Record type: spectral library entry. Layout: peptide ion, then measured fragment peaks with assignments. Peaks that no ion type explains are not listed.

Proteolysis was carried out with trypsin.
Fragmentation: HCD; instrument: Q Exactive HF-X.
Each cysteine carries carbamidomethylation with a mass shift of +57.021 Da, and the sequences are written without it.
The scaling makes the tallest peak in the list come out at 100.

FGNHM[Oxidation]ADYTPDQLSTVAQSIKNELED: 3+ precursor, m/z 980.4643
102.057|11 imm(E)
134.046|17 y1+
245.080|100 y2-H2O+
263.091|31 y2+
341.150|47 internal-PDQ
357.182|12 internal-DQL
376.177|11 y3+
454.236|12 internal-PDQL
485.279|11 internal-IKNE
603.240|10 b5+
697.285|37 b12++
747.363|33 y6+
753.830|36 b13++
789.308|13 b7+
838.861|14 b15-H2O++
888.395|31 b16-H2O++
947.477|23 y8+
989.419|10 b9-CH4SO+
1035.406|19 b9-H2O+
1053.423|64 b9+
1075.542|12 y9+
1146.581|30 y10+
1282.609|28 b23++
1339.158|9 b24++
1433.738|13 y13+
Reliability: 99%

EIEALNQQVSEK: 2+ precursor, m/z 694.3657
101.073|8 imm(Q)
102.057|27 a1+
129.104|90 y1-H2O+
130.088|19 y1-NH3+
147.115|52 y1+
157.136|4 internal-AL-CO
173.094|4 internal-EA-CO
185.131|5 internal-AL
201.090|26 internal-EA
215.142|100 a2+
225.127|39 b2-H2O+
243.137|39 b2+
258.149|26 y2-H2O+
276.157|8 y2+
296.166|5 internal-IEA-H2O
314.174|9 internal-IEA
354.171|46 b3-H2O+
363.192|47 y3+
371.172|6 internal-NQQ
372.182|15 b3+
425.209|39 b4-H2O+
443.221|17 b4+
462.263|18 y4+
470.243|5 internal-NQQV
473.262|5 y8++
573.304|5 y10++
590.322|16 y5+
701.361|8 y6-NH3+
718.386|19 y6+
780.405|4 b7-H2O+
815.404|12 y7-NH3+
832.427|75 y7+
928.482|6 y8-NH3+
945.513|36 y8+
1016.553|38 y9+
1127.586|17 y10-H2O+
1145.597|41 y10+
1240.673|6 y11-H2O+
Reliability: 99%

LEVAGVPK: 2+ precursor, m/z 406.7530
101.108|2 imm(K)
102.057|13 imm(E)
129.104|47 y1-H2O+
130.088|25 y1-NH3+
147.115|47 y1+
215.142|72 a2+
226.158|13 y2-H2O+
228.137|10 internal-VAG
243.137|52 b2+
244.169|100 y2+
327.207|4 internal-VAGV
342.207|3 b3+
343.239|3 y3+
357.181|4 internal-EVAG
400.261|9 y4+
471.299|21 y5+
570.369|44 y6+
681.402|3 y7-H2O+
699.412|18 y7+
Reliability: 99%

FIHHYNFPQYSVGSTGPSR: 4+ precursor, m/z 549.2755
101.073|34 imm(Q)
120.083|62 imm(F)
136.078|84 imm(Y)
158.094|19 y1-NH3+
175.121|49 y1+
233.168|21 a2+
359.209|37 y3+
406.700|17 b6++
416.231|76 y4+
480.236|26 b7++
517.280|35 y5+
528.763|21 b8++
587.284|23 y6-NH3+
592.794|61 b9++
604.313|24 y6+
643.322|20 y7-H2O+
661.335|100 y7+
674.326|16 b10++
708.838|25 b11-H2O++
760.404|15 y8+
812.393|20 b6+
959.465|56 b7+
Reliability: 99%